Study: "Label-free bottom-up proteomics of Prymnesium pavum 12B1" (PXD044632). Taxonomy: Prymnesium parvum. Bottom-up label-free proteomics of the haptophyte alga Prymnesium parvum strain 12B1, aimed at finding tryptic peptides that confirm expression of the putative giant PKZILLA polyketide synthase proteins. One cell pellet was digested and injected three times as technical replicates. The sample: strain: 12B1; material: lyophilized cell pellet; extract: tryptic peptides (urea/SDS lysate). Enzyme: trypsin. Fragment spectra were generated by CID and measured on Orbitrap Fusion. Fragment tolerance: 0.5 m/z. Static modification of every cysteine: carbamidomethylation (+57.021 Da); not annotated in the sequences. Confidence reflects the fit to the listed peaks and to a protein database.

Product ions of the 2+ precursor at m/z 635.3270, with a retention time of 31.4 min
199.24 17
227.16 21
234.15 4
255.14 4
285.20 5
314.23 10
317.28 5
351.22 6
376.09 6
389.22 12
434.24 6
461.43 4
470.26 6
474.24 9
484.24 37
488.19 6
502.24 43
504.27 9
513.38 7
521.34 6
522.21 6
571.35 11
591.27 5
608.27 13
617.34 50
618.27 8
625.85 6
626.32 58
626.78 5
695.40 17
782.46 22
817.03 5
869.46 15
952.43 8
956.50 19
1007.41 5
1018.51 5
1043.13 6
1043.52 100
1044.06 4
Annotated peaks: 234.15 [y(2)] | 434.24 [y(4)] | 521.34 [y(5)] | 608.27 [y(6)] | 695.40 [y(7)] | 782.46 [y(8)] | 869.46 [y(9)] | 956.50 [y(10)] | 1043.52 [y(11)] | 227.16 [b(2)] | 314.23 [b(3)] | 488.19 [b(5)] | 504.27 [y(5)-NH3] | 591.27 [y(6)-NH3] | 513.38 [y(11)-H2O(2+)] | 470.26 [b(5)-H2O] | 1018.51 [b(11)-H2O] | 199.24 [a(2)] | 626.32 [precursor-H2O(2+)]
Ranking:
#1 LLSSSSSSSSLSK	99%
Modifications: none
Error: -5.1 ppm
Explained intensity: 58%
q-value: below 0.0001
Observed mass: 1268.639 Da